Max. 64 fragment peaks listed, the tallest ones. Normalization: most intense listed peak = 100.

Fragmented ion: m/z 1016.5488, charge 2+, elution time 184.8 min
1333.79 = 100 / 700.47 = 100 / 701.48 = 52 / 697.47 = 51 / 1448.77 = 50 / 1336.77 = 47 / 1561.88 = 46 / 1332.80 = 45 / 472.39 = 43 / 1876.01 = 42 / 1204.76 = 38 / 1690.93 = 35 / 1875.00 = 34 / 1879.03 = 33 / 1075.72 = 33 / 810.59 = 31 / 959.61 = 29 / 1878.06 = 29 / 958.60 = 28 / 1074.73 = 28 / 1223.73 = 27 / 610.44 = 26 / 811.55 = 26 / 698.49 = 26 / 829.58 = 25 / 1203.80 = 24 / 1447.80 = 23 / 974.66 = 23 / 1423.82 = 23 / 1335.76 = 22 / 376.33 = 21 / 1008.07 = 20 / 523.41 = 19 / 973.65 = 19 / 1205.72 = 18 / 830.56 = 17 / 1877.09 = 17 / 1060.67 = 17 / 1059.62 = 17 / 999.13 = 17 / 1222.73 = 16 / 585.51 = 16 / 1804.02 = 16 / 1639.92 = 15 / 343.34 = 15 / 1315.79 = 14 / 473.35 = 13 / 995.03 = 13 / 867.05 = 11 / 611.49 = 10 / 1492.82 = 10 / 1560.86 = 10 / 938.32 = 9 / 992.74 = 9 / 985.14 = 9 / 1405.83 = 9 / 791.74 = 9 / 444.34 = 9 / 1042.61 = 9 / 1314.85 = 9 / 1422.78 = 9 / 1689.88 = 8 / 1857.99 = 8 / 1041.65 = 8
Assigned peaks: 376.33 (y1); 523.41 (y2); 610.44 (y3); 697.47 (y4); 810.59 (y5); 973.65 (y6); 1074.73 (y7); 1203.80 (y8); 1332.80 (y9); 1447.80 (y10); 1560.86 (y11); 1689.88 (y12); 343.34 (b1); 472.39 (b2); 585.51 (b3); 700.47 (b4); 829.58 (b5); 958.60 (b6); 1059.62 (b7); 1222.73 (b8); 1335.76 (b9); 1422.78 (b10); 1314.85 (y9-H2O); 1315.79 (y9-NH3); 1041.65 (b7-H2O); 1204.76 (b8-H2O); 444.34 (a2); 473.35 (b2 isotope); 611.49 (y3 isotope); 698.49 (y4 isotope); 701.48 (b4 isotope); 1205.72 (b8-H2O isotope)
Interpretation: (+229.16)-LEIDEETYLSSFK(+229.16) (99%)
Molecular formula: C87[13C]8H148N16[15N]2O30; Precursor mass error: +0.6 ppm; Intensity explained: 50%; Bonds covered: 12 of 12; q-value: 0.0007; Species: Homo sapiens; Residues whose order the peaks leave open: none

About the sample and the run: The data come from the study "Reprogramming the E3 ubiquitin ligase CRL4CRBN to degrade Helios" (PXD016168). The biological source of the sample is Homo sapiens. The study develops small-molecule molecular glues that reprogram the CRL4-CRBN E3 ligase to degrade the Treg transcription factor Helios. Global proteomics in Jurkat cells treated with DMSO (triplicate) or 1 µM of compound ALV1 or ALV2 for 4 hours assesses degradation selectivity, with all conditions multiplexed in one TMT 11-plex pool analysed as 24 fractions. Experimental condition: run type: fraction series; strain: Jurkat; material: cells; health: T-cell acute lymphoblastic leukemia cell line; time: 4 hours; tmt channels: vehicle (DMSO) x3, ALV1 1 µM, ALV2 1 µM; fraction: 16. The digest was prepared with trypsin. Setup: Orbitrap Fusion Lumos, CID. Fragment tolerance: 0.5 m/z.